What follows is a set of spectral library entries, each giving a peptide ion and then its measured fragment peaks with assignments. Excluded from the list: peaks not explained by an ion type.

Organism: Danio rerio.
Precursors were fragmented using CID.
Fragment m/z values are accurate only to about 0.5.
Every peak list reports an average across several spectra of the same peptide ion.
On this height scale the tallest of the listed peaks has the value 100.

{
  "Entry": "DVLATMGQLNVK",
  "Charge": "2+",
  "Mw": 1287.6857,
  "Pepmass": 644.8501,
  "ions": [[1143.6,26.4,"b11+ 13C"],[1142.6,39.7,"b11+"],[1044.6,14.6,"b10+ 13C"],[1043.4,17.4,"b10+"],[962.6,13.5,"y9+ 13C"],[961.4,20.8,"y9+"],[929.4,31.9,"b9+"],[891.4,18.7,"y8+ 13C"],[890.4,31.8,"y8+"],[816.4,17.9,"b8+"],[790.4,16.5,"y7+ 13C"],[789.4,28.9,"y7+"],[688.4,15.6,"b7+"],[659.4,29.5,"y6+ 13C"],[658.4,74.5,"y6+"],[636.0,100.0,"prec-H2O++"],[631.2,33.0,"b6+"],[614.4,18.3,"b6-H2O+ 13C"],[613.4,39.6,"b6-H2O+"],[601.4,20.3,"y5+"],[538.0,24.8,"y10++"],[500.2,17.0,"b5+"],[482.2,13.0,"b5-H2O+"],[474.4,13.8,"y4+ 13C"],[473.4,33.8,"y4+"],[399.2,19.6,"b4+"],[360.2,29.5,"y3+"],[328.2,19.0,"b3+"]]
}
Match probability: 99%

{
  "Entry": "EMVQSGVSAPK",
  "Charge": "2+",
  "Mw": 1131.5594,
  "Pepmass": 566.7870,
  "ions": [[889.4,10.4,"b9+"],[873.6,12.5,"y9+ 13C"],[872.6,17.6,"y9+"],[871.4,10.0,"b9-H2O+"],[800.4,21.2,"b8-H2O+"],[773.6,39.6,"y8+"],[714.4,14.5,"b7-H2O+ 13C"],[713.4,40.0,"b7-H2O+"],[646.4,31.0,"y7+ 13C"],[645.4,99.3,"y7+"],[557.8,100.0,"prec-H2O++"],[501.2,22.0,"y5+"],[470.2,17.2,"b4-H2O+"],[436.8,47.2,"y9++"],[403.4,13.1,"y4+ 13C"],[402.2,54.0,"y4+"],[342.2,8.5,"b3-H2O+"],[261.0,9.5,"b2+"],[244.2,38.1,"y2+"]]
}
Match probability: 99%